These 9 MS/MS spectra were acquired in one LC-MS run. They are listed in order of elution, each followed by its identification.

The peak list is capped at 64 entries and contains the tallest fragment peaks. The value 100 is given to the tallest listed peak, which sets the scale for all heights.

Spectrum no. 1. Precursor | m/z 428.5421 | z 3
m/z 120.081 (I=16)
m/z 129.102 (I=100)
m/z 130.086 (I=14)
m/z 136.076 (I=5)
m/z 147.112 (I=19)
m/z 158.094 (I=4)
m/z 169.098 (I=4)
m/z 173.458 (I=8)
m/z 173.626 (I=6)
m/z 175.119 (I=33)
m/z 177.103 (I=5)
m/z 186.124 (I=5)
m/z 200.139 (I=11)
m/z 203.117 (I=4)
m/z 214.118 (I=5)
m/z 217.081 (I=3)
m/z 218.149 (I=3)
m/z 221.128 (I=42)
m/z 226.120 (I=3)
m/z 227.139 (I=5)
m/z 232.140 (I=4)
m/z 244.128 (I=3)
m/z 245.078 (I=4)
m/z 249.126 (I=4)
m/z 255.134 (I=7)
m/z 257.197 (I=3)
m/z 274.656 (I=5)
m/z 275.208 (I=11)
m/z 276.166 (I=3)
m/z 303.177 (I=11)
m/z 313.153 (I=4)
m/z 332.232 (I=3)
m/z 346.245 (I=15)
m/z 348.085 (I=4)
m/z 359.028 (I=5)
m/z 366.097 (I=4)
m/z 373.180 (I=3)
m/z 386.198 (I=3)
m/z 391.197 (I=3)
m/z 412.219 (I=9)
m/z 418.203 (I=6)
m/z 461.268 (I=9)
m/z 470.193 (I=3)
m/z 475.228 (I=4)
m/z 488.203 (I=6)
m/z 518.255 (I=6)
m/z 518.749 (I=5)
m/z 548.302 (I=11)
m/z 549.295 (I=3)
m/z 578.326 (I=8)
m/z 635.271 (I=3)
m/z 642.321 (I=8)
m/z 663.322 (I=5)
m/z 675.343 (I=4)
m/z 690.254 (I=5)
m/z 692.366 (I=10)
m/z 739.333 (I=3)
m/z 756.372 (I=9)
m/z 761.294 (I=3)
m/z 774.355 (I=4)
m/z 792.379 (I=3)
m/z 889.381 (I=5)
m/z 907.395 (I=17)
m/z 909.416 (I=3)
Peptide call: TFKDEDSDAKK [firm, 99%]
Formula: C54H86N14O22
Calculated monoisotopic mass: 1282.6041 Da
Precursor error: +0.3 ppm
Explained intensity: 55%
Backbone bonds with an ion: 9 of 10
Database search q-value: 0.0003
Annotation:
147.11	y1
275.21	y2
346.25	y3
173.63	y3(2+)
461.27	y4
548.30	y5
274.66	y5(2+)
663.32	y6
792.38	y7
907.40	y8
518.26	y9(2+)
249.13	b2
129.10	y1-H2O
130.09	y1-NH3
257.20	y2-H2O
774.36	y7-H2O
889.38	y8-H2O
475.23	b4-NH3
221.13	a2
391.20	internal FKD
120.08	immonium F

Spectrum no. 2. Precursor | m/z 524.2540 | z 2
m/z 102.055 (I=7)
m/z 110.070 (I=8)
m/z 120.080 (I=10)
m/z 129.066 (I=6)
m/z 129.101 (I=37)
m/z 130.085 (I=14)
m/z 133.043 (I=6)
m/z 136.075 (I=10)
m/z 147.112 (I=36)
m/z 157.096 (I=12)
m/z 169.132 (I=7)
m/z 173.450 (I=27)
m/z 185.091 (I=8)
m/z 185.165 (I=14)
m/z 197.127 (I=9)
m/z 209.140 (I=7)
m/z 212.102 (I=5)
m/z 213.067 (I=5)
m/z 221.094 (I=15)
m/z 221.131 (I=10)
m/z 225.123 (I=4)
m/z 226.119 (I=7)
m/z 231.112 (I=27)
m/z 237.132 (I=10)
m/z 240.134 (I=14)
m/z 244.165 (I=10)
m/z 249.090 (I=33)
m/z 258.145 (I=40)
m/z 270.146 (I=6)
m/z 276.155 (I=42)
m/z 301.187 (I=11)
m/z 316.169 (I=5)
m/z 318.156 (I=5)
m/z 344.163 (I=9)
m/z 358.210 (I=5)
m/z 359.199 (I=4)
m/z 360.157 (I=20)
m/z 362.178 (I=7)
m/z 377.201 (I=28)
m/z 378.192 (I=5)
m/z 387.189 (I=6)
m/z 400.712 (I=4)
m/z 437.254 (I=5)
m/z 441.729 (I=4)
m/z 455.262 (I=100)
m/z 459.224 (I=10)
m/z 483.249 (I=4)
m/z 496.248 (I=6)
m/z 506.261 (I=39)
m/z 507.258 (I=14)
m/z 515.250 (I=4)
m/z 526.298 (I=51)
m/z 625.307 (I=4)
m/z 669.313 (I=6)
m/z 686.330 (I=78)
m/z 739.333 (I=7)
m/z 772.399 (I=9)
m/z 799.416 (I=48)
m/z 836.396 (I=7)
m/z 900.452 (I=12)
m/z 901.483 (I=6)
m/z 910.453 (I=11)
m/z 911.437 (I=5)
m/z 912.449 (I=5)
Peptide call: M(ox)TLC(cam)APGGPK [firm, 99%]
Formula: C43H74N12O14S2
Calculated monoisotopic mass: 1046.4889 Da
Precursor error: +4.3 ppm
Explained intensity: 50%
Backbone bonds with an ion: 9 of 9
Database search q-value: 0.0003
Annotation:
147.11	y1
244.17	y2
301.19	y3
358.21	y4
455.26	y5
526.30	y6
686.33	y7
799.42	y8
900.45	y9
249.09	b2
362.18	b3
129.10	y1-H2O
130.09	y1-NH3
441.73	y9-H2O(2+)
185.09	b2-CH4SO
344.16	b3-H2O
221.09	a2
515.25	precursor-H2O(2+)
212.10	internal PGG
226.12	internal APG
133.04	immonium C(cam)

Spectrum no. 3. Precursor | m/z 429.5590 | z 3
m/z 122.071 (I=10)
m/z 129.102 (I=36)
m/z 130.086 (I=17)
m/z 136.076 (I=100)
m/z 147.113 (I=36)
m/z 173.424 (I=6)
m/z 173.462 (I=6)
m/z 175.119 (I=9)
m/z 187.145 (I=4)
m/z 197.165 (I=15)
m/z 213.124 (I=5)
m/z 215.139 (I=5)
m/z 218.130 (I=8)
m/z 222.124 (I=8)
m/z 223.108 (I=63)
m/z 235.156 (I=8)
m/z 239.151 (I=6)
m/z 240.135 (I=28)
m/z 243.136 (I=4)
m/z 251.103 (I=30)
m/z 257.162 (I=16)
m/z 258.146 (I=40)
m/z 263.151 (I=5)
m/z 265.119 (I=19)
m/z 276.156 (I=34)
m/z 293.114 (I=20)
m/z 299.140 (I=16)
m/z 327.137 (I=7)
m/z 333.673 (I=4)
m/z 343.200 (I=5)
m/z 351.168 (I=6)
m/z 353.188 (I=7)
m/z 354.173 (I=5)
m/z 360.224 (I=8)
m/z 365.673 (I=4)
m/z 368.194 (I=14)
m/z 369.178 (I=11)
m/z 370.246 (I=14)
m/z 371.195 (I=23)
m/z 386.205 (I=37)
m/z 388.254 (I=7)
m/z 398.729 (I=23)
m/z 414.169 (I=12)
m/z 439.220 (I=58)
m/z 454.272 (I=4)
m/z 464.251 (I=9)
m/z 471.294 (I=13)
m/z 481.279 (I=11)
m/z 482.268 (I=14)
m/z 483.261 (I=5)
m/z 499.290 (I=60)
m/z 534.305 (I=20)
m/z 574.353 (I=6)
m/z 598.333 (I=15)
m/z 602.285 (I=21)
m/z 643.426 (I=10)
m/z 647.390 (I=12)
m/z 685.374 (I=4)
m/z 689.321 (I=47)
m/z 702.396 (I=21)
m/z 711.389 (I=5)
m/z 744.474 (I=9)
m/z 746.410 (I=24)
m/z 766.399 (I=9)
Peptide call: KQELVSYYEK [firm, 99%]
Formula: C59H91N13O19
Calculated monoisotopic mass: 1285.6554 Da
Precursor error: -0.2 ppm
Explained intensity: 70%
Backbone bonds with an ion: 8 of 9
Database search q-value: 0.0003
Annotation:
147.11	y1
276.16	y2
439.22	y3
602.29	y4
689.32	y5
257.16	b2
386.21	b3
499.29	b4
343.20	b6(2+)
129.10	y1-H2O
130.09	y1-NH3
258.15	y2-H2O
239.15	b2-H2O
240.14	b2-NH3
368.19	b3-H2O
369.18	b3-NH3
481.28	b4-H2O
471.29	a4
215.14	internal EL-CO
223.11	internal SY-CO
243.14	internal EL
251.10	internal SY
265.12	internal YE-CO
293.11	internal YE
299.14	internal YY-CO
327.14	internal YY
371.20	internal QEL
414.17	internal SYY
136.08	immonium Y

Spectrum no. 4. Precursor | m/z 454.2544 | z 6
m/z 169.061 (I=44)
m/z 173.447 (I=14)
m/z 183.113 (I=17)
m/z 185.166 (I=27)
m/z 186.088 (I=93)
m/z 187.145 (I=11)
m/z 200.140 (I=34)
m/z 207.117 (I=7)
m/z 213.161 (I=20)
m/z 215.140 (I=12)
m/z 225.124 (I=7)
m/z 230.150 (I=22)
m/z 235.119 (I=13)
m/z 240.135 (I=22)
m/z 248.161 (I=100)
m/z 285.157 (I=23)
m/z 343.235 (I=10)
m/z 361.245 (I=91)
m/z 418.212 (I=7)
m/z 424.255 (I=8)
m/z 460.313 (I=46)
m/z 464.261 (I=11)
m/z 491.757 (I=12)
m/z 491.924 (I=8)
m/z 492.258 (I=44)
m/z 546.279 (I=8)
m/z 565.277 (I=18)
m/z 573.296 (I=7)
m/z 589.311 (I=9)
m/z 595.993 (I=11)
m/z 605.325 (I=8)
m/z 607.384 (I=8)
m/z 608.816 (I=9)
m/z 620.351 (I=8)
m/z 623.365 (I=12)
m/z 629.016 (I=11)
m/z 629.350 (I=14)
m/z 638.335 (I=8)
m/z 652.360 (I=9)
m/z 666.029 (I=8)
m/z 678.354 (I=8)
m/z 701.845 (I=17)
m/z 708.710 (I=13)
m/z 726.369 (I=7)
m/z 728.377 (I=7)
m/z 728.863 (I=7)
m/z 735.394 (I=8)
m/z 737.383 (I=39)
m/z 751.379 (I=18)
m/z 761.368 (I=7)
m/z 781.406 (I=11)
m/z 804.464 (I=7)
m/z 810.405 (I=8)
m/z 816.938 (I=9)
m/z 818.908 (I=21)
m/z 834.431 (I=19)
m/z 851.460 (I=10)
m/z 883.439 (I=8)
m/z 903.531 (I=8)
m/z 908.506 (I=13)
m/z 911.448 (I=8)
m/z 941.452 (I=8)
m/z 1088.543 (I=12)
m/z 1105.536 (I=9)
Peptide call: GQVLAKPGSIHPHTNFKGEVYVLTK [good, 90%]
Formula: C125H198N34O34
Calculated monoisotopic mass: 2719.4810 Da
Precursor error: +0.7 ppm
Explained intensity: 59%
Backbone bonds with an ion: 9 of 24
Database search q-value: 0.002
Annotation:
248.16	y2
361.25	y3
460.31	y4
623.37	y5
908.51	y8
816.94	y14(2+)
708.71	y19(3+)
186.09	b2
285.16	b3
230.15	y2-H2O
343.24	y3-H2O
169.06	b2-NH3
834.43	b16-NH3(2+)
185.17	internal VL-CO
187.15	internal LT-CO
200.14	internal AK
213.16	internal VL
215.14	internal LT
235.12	internal HP
492.26	internal PGSIH
589.31	internal PGSIHP

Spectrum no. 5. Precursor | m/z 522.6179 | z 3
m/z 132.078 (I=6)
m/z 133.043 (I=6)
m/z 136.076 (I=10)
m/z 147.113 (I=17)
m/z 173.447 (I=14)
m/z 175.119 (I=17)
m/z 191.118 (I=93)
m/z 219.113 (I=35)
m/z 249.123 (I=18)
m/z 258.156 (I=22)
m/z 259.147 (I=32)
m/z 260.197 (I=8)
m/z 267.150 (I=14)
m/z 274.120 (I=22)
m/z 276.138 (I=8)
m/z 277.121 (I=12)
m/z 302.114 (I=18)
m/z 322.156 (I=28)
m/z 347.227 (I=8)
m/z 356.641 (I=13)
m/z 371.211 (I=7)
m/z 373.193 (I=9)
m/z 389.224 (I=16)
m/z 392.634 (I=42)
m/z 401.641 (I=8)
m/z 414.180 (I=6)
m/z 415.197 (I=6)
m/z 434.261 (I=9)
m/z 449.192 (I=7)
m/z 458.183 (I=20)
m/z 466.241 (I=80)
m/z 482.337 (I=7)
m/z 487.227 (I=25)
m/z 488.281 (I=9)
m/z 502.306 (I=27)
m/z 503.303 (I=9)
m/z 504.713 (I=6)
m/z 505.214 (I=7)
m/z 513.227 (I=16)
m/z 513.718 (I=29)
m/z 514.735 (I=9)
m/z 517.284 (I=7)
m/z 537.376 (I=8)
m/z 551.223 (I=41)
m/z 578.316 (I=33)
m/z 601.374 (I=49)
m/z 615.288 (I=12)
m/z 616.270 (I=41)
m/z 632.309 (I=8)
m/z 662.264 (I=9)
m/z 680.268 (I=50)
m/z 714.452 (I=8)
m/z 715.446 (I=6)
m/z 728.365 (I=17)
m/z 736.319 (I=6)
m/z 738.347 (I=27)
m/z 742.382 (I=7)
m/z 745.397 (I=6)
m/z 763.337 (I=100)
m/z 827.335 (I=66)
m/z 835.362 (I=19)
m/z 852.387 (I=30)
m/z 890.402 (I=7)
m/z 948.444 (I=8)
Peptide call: M(ox)KILVINC(cam)GSSSLK [firm, 99%]
Formula: C66H120N18O21S2
Calculated monoisotopic mass: 1564.8317 Da
Precursor error: +0.1 ppm
Explained intensity: 22%
Backbone bonds with an ion: 11 of 13
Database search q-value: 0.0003
Annotation:
147.11	y1
260.20	y2
347.23	y3
434.26	y4
578.32	y6
738.35	y7
852.39	y8
276.14	b2
389.22	b3
502.31	b4
601.37	b5
714.45	b6
835.36	y8-NH3
948.44	y9-NH3
371.21	b3-H2O
537.38	b5-CH4SO
133.04	immonium C(cam)

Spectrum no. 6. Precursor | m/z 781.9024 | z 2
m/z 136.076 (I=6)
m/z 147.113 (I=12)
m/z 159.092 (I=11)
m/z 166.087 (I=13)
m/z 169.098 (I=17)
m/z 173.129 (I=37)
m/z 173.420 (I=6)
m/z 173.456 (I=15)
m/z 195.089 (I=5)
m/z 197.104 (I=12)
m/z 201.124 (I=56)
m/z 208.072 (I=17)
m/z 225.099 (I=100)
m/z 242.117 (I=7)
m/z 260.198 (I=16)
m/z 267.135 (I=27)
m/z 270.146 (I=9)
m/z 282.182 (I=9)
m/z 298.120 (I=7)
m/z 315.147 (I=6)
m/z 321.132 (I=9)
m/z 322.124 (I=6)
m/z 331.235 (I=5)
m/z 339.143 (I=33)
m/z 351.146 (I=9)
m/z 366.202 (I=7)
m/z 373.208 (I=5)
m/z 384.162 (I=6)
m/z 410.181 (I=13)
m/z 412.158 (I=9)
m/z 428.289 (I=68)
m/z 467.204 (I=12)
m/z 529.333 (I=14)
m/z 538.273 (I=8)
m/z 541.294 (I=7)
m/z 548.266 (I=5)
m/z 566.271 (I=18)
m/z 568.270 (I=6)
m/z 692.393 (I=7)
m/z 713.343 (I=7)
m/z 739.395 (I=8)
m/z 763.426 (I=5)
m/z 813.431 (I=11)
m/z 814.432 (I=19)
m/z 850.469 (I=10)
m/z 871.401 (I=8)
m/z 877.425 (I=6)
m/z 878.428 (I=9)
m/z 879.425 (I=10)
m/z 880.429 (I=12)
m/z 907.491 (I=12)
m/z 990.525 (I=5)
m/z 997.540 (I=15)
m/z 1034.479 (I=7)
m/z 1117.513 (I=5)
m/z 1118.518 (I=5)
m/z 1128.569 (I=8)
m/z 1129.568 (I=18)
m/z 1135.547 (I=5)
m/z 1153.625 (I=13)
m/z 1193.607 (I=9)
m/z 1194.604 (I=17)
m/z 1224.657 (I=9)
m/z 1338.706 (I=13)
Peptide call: SHNAGVFSAYTPAIK [firm, 99%]
Formula: C71H107N19O21
Calculated monoisotopic mass: 1561.7889 Da
Precursor error: +0.9 ppm
Explained intensity: 54%
Backbone bonds with an ion: 13 of 14
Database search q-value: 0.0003
Annotation:
147.11	y1
260.20	y2
331.24	y3
428.29	y4
529.33	y5
692.39	y6
763.43	y7
850.47	y8
997.54	y9
1153.63	y11
1224.66	y12
1338.71	y13
225.10	b2
339.14	b3
410.18	b4
467.20	b5
566.27	b6
713.34	b7
871.40	b9
1034.48	b10
568.27	b11(2+)
321.13	b3-H2O
548.27	b6-H2O
1117.51	b11-H2O
197.10	a2
538.27	a6
169.10	internal PA
270.15	internal TPA
282.18	internal PAI
136.08	immonium Y
1118.52	b11-H2O+i

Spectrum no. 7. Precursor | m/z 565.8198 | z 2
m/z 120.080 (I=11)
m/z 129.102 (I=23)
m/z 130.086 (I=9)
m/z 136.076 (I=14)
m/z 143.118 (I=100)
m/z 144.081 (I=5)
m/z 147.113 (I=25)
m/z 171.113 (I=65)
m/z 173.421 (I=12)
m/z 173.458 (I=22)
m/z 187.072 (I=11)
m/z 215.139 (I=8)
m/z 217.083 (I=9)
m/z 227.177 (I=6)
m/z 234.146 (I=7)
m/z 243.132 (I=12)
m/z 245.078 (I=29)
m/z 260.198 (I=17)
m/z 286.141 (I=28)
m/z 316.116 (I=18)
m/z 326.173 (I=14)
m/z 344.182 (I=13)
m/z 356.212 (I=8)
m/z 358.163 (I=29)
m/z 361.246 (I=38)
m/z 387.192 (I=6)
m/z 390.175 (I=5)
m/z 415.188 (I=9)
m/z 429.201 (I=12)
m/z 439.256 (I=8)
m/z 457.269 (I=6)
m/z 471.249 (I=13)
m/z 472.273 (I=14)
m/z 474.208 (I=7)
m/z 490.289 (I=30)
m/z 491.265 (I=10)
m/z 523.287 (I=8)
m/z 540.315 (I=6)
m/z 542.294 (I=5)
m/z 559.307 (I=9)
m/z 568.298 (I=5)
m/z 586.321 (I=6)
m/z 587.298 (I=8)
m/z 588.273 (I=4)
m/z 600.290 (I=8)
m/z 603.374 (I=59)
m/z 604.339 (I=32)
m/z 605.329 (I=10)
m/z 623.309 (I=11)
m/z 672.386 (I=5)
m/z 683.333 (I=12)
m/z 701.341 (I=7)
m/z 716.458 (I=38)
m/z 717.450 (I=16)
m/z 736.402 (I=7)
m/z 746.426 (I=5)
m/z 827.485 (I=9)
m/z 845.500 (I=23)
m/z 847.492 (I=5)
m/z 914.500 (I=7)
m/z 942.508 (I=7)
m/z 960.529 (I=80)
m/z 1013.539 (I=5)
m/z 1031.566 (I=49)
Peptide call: VADEILETLK [firm, 99%]
Formula: C50H87N11O18
Calculated monoisotopic mass: 1129.6231 Da
Precursor error: +1.8 ppm
Explained intensity: 70%
Backbone bonds with an ion: 9 of 9
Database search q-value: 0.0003
Annotation:
147.11	y1
260.20	y2
361.25	y3
490.29	y4
603.37	y5
716.46	y6
845.50	y7
960.53	y8
1031.57	y9
171.11	b2
286.14	b3
415.19	b4
129.10	y1-H2O
130.09	y1-NH3
827.49	y7-H2O
143.12	a2
387.19	a4
187.07	internal AD
215.14	internal TL
217.08	internal DE-CO
227.18	internal IL
245.08	internal DE
316.12	internal ADE
326.17	internal LET-H2O
344.18	internal LET
358.16	internal DEI
429.20	internal ADEI
457.27	internal ILET
471.25	internal DEIL

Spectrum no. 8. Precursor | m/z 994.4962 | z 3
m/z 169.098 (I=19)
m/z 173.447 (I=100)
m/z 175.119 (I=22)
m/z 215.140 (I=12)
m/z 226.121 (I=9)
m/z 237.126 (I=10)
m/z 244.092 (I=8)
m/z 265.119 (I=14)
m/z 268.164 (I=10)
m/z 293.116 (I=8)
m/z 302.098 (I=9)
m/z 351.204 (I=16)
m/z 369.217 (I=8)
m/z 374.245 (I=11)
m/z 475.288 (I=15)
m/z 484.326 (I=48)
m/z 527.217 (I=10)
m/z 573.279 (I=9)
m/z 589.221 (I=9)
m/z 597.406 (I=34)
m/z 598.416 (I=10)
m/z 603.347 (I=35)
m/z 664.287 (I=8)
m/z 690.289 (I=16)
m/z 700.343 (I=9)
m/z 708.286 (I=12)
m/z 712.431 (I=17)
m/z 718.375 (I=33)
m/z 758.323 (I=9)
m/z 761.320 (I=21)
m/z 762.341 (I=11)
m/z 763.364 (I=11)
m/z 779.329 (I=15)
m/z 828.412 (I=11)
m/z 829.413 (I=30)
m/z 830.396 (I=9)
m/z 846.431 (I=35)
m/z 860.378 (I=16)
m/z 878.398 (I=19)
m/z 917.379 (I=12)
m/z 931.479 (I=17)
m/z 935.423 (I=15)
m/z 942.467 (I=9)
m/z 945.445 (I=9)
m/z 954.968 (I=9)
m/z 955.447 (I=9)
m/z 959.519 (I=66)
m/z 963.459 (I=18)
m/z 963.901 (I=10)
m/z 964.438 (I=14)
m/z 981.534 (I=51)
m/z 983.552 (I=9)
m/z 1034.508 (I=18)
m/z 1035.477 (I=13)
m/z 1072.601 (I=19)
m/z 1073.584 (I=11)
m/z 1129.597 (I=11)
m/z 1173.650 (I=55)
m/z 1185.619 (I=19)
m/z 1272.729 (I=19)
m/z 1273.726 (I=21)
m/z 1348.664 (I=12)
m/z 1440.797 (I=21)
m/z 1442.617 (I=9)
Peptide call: ATADGEYAVGVTYENPAVTLLQDGATNLK [firm, 99%]
Formula: C130H205N33O47
Calculated monoisotopic mass: 2980.4666 Da
Precursor error: +0.1 ppm
Explained intensity: 44%
Backbone bonds with an ion: 14 of 28
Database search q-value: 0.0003
Annotation:
374.25	y3
475.29	y4
603.35	y6
718.38	y7
846.43	y8
959.52	y9
1072.60	y10
1173.65	y11
1272.73	y12
1440.80	y14
708.29	b7
779.33	b8
878.40	b9
935.42	b10
828.41	y8-H2O
829.41	y8-NH3
226.12	b3-H2O
527.22	b6-H2O
761.32	b8-H2O
860.38	b9-H2O
244.09	internal ADG
268.16	internal PAV
302.10	internal DGE
369.22	internal PAVT
1273.73	y12+i

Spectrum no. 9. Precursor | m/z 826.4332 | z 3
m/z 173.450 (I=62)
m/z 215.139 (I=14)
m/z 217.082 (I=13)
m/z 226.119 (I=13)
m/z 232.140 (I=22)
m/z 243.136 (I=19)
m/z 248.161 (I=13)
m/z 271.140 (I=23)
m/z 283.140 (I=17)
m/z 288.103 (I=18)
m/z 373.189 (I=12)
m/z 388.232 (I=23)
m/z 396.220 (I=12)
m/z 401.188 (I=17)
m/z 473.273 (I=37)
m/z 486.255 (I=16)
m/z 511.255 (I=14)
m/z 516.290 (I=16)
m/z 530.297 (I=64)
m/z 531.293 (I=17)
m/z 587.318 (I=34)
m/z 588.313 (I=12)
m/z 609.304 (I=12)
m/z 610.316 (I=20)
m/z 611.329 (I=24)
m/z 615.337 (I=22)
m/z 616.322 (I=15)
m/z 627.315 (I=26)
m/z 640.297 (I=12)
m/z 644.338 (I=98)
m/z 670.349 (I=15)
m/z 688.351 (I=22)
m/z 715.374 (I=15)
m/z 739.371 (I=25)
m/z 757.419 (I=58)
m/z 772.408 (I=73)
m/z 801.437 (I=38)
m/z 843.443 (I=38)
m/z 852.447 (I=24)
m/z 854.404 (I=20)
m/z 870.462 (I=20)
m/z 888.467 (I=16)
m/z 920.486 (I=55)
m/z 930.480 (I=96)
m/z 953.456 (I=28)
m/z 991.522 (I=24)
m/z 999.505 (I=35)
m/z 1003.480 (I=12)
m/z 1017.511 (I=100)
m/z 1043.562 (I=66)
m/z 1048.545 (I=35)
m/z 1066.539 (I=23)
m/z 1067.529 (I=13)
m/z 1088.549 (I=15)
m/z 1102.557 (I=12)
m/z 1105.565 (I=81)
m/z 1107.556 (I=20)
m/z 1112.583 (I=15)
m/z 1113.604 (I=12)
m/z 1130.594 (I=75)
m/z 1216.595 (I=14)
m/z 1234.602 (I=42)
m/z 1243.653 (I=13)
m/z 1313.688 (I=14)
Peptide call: KDIETTISEILEGGAYINGPQTK [firm, 99%]
Formula: C108H177N27O39
Calculated monoisotopic mass: 2476.2697 Da
Precursor error: +3.3 ppm
Explained intensity: 53%
Backbone bonds with an ion: 16 of 22
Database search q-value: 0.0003
Annotation:
248.16	y2
473.27	y4
530.30	y5
644.34	y6
757.42	y7
920.49	y8
991.52	y9
1048.55	y10
1105.57	y11
1234.60	y12
486.26	b4
688.35	b6
801.44	b7
888.47	b8
1017.51	b9
1130.59	b10
715.37	b13(2+)
627.32	y6-NH3
1088.55	y11-NH3
1216.60	y12-H2O
226.12	b2-H2O
870.46	b8-H2O
999.51	b9-H2O
1112.58	b10-H2O
215.14	internal TI
217.08	internal SE
243.14	internal IE
283.14	internal GPQ
Probable co-eluting peptide: NILEETKVDPANIDEVIVGNVLSAGQAQGVGR, charge 4, m/z 827.19; its peaks: y2 232.14, y4 388.23, y5 516.29, y8 772.41, y9 843.44, y10 930.48, y11 1043.56, y14 1313.69

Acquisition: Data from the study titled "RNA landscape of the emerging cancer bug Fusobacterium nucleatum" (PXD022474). Sample origin: Fusobacterium nucleatum subsp. nucleatum ATCC 23726. Experimental condition: strain: ATCC 23726. Enzymatic digestion was performed using trypsin. MS instrument: Orbitrap Fusion | fragmentation: HCD.